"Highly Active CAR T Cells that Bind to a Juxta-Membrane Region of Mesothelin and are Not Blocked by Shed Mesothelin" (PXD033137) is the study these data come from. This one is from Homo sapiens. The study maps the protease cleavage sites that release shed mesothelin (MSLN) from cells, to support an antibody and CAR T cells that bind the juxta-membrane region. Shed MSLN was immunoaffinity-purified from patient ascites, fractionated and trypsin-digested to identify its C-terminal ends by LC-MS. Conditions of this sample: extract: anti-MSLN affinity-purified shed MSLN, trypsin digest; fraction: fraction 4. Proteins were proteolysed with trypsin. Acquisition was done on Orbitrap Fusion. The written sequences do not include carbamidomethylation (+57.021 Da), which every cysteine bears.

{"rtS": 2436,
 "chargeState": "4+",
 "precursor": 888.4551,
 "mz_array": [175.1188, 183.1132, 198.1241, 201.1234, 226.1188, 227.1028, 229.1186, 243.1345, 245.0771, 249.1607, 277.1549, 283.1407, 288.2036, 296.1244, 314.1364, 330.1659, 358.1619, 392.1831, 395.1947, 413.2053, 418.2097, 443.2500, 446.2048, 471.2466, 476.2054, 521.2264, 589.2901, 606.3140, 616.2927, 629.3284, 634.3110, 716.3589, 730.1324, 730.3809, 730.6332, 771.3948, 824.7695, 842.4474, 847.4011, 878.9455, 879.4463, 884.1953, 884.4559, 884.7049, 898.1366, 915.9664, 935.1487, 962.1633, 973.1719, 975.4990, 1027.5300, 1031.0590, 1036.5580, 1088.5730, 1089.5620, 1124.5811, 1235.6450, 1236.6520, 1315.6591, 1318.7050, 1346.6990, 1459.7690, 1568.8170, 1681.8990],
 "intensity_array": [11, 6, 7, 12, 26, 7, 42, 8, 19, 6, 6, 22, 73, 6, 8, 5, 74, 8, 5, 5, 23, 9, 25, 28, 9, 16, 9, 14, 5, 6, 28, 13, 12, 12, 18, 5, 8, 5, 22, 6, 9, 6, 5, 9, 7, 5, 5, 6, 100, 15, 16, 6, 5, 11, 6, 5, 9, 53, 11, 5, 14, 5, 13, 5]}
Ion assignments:
175.1188,y1
288.2036,y2
629.3284,y5
716.3589,y6
847.4011,y7
975.4990,y8
1088.5730,y9
1235.6450,y10
1568.8170,y13
1681.8990,y14
1236.6520,y21^2
824.7695,y21^3
1346.6990,y23^2
898.1366,y23^3
973.1719,y25^3
1027.5300,y26^3
229.1186,b2
358.1619,b3
471.2466,b4
634.3110,b5
616.2927,b5-18
201.1234,a2
330.1659,a3
443.2500,a4
606.3140,a5
884.1953,p-17^4
198.1241,int(PQ-28)
226.1188,int(PQ)
227.1028,int(PE)
243.1345,int(EL)
245.0771,int(DE)
249.1607,int(LY-28)
277.1549,int(LY)
283.1407,int(PQG)
296.1244,int(PES-18)
314.1364,int(PES)
413.2053,int(PESV)
446.2048,int(YPQG)
521.2264,int(DELY)
Potential peptides:
* LDELYPQGYPESVIQHLGYLFLKMSPEDIR (confident)
Modifications: none
Calculated mass: 3549.7854 Da
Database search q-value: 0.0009
Species: Homo sapiens
Observed mass: 3549.791 Da
Residues the ladder does not order: L1-D2, P6-Q7, G8-Y9, P10-H16, G18-L20, P26-D28